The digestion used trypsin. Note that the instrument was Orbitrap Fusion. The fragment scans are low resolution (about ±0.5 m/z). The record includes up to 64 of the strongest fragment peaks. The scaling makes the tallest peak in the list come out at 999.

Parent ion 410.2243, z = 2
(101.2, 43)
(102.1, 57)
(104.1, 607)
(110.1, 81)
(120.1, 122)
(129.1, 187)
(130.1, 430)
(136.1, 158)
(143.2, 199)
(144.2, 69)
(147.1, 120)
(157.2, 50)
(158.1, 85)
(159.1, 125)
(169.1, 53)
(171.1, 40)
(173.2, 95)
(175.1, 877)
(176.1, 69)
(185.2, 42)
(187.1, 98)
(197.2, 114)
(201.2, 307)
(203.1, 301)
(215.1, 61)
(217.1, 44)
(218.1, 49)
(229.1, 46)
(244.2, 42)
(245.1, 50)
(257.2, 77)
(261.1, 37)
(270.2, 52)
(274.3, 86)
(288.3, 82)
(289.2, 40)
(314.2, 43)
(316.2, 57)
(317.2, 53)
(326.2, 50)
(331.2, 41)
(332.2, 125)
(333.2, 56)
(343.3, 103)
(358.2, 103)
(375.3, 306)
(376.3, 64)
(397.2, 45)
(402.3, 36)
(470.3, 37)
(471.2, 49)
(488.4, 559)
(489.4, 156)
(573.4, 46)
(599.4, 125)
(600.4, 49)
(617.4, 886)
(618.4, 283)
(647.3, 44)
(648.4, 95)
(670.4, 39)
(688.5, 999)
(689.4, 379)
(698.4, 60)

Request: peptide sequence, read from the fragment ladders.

With m/z 410.2243 and charge 2+, the precursor has a neutral mass of 818.434 Da.

The y series goes from the C-terminus, and its starting value is water plus a proton (19.018):
y2 274.3: +255.3 = possibly R + V
y3 375.3: +101.0 = T
y4 488.4: +113.1 = L/I
y5 617.4: +129.0 = E
y6 688.5: +71.1 = A
Last y -> MH+ (whole peptide): 130.9 = M

We read the b series from the N-terminus, starting from a proton (1.007):
b2 203.1: +202.1 = possibly A + M, or D + S, or T + T
b3 332.2: +129.1 = E

What the steps support is MAELT(255.3 Da); they leave the rest open. L stands for leucine or isoleucine, which have the same mass.

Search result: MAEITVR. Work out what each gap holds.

255.3: VR, 255.170 by calculation
The whole peptide comes to 818.432 Da, against 818.434 measured.

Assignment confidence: 0.99
Fragment annotation:
m/z 688.5: y6
m/z 617.4: y5
m/z 175.1: y1 or a2
m/z 488.4: y4
m/z 689.4: y6 isotope
m/z 375.3: y3
m/z 203.1: b2
m/z 618.4: y5 isotope
m/z 489.4: y4 isotope
m/z 332.2: b3
m/z 599.4: y5-H2O
m/z 358.2: y3-NH3
m/z 274.3: y2
m/z 158.1: y1-NH3
m/z 257.2: y2-NH3
m/z 376.3: y3 isotope
m/z 157.2: y1-H2O
m/z 314.2: b3-H2O
m/z 185.2: b2-H2O
m/z 670.4: y6-H2O
m/z 470.3: y4-H2O